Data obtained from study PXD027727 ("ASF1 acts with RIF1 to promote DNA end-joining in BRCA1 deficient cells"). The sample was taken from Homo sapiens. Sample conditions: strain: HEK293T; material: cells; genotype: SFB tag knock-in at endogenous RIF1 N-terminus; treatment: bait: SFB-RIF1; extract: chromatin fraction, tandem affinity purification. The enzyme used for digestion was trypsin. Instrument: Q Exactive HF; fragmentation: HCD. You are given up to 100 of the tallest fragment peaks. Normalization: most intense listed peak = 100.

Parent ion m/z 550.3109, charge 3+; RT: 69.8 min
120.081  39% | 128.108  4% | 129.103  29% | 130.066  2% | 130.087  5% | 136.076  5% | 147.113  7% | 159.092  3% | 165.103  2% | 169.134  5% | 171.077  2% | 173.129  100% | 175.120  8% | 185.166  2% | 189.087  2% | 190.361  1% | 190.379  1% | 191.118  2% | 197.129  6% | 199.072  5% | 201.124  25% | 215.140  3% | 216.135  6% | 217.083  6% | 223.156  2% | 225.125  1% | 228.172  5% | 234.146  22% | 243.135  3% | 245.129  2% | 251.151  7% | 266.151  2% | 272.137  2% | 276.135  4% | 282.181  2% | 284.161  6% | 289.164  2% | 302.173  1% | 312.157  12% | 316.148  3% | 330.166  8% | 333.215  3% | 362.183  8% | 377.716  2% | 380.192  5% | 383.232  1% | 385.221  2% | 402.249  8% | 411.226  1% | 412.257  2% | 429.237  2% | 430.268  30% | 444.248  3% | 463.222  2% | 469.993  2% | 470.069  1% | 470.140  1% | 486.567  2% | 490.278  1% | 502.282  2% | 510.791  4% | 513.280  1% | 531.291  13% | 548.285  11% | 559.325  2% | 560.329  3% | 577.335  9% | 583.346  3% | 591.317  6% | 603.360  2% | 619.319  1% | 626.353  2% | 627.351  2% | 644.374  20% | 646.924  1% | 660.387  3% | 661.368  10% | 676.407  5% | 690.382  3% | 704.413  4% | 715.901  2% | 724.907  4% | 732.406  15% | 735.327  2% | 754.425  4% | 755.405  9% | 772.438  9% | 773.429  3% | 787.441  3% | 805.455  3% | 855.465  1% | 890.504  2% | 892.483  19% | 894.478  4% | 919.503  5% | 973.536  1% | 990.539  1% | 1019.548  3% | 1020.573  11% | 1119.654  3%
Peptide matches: {"SLESIVKSEVFPVSK": "firm, 99%"}
Mods: none
Molecular formula: C75H125N17O24
Theoretical neutral mass: 1647.9083 Da
Error: +1.5 ppm
Intensity explained: 66%
Taxon: Homo sapiens
Neutral mass: 1647.911 Da
Residues the ladder does not order: S1-L2, S4-I5
Peaks accounted for: Imm-F (120.081); y1-H2O (129.103); y1-NH3 (130.087); y1 (147.113); PV-CO internal (169.134); a2 (173.129); ES-CO internal (189.087); PV internal (197.129); ES-H2O internal (199.072); b2 (201.124); LE-CO internal (215.140); y2-H2O (216.135); ES internal (217.083); LE-H2O internal (225.125); VK internal (228.172); y2 (234.146); LE internal (243.135); FP internal (245.129); PVS-H2O internal (266.151); PVS internal (284.161); a3 (302.173); b3-H2O (312.157); b3 (330.166); y3 (333.215); y4-H2O (412.257); ESIV internal (429.237); y4 (430.268); VKSE internal (444.248); SEVF internal (463.222); y9-NH3 2+ (502.282); y9 2+ (510.791); y5-H2O (559.325); y10 2+ (560.329); y5 (577.335); y12 2+ (660.387); y6 (676.407); y13-H2O 2+ (715.901); y13 2+ (724.907); y14-H2O 2+ (772.438); y7-H2O (787.441); y7 (805.455); y8 (892.483); b9 (973.536); y9 (1020.573); y10 (1119.654)
Probably co-isolated: HLEPALAFQLELNR, charge 3, m/z 550.97; its peaks: y1 (175.120); b2 (251.151); y2 (289.164); b3 (380.192); y3 (402.249); y4 (531.291); b5 (548.285); y5 (644.374); b6 (661.368); b7 (732.406); y7 (919.503); y8 (990.539)